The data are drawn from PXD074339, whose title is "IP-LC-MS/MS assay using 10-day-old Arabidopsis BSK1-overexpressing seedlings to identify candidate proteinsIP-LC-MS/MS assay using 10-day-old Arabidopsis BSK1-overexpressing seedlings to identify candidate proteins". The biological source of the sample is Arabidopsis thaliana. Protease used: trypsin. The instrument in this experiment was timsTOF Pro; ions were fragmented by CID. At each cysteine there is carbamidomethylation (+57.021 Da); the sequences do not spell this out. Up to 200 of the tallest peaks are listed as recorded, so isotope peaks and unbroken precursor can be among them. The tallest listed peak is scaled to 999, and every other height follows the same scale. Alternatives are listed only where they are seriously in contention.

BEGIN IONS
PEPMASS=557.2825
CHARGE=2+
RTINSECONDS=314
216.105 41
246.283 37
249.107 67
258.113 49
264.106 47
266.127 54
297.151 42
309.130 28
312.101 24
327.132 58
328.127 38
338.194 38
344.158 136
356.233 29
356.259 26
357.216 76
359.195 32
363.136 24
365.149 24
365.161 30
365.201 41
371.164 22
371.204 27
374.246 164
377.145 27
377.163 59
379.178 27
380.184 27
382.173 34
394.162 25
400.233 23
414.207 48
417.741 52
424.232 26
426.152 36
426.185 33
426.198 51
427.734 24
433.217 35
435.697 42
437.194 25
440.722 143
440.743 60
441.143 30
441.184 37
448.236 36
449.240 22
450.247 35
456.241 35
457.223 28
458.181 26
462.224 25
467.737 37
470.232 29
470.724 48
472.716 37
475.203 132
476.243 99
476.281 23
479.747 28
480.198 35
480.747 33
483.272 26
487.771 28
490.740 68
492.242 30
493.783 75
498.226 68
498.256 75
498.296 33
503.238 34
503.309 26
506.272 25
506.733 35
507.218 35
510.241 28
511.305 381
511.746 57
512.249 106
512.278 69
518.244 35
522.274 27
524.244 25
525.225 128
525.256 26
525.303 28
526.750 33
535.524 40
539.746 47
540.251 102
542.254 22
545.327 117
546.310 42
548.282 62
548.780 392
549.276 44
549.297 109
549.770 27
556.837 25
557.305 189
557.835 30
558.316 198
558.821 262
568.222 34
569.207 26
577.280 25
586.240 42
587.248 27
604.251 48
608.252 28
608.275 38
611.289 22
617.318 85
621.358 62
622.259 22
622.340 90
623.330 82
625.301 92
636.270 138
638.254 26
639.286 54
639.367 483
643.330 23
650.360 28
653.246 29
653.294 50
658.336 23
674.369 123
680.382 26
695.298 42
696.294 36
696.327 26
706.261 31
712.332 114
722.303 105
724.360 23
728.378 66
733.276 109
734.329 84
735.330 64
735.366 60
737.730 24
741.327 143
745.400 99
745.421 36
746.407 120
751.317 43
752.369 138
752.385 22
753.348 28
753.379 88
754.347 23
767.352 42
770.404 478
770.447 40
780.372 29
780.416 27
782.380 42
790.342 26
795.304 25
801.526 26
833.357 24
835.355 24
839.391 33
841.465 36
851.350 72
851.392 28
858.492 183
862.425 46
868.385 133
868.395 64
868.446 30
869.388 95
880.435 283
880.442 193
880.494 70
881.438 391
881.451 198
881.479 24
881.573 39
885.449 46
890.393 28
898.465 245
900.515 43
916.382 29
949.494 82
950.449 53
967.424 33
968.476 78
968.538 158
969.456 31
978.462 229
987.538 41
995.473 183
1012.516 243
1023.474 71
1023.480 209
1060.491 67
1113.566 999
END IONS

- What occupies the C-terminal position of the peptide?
  Lysine, written K.

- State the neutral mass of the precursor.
  Result 1112.550 Da; calc: (m/z − 1.00728) × 2.

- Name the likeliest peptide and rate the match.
  TNQMQHQVK (prob. 90%)

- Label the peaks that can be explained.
    216.105 b2+
  327.132 b3-NH3+
  344.158 b3+
  356.233 y3-H2O+
  357.216 y3-NH3+
  365.201 internal HQV
  374.246 y3+
  426.185 b7-NH3++
  458.181 b4-NH3+
  475.203 b4+
  498.256 y8-NH3++
  511.305 y4+
  548.282 precursor-H2O++
  548.780 precursor-NH3++
  586.240 b5-NH3+
  587.248 b5-NH3+ 13C
  622.340 y5-NH3+
  639.367 y5+
  722.303 b6-H2O+
  770.404 y6+
  851.350 b7-NH3+
  868.385 b7+
  869.388 b7+ 13C
  881.438 y7-NH3+
  898.465 y7+
  995.473 y8-NH3+
  1012.516 y8+
  1113.566 precursor+

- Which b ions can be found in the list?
  b2, b3, b4 and b7.

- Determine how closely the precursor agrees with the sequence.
  The theoretical value, m/z 557.2771, yields a relative error of +9.7 ppm.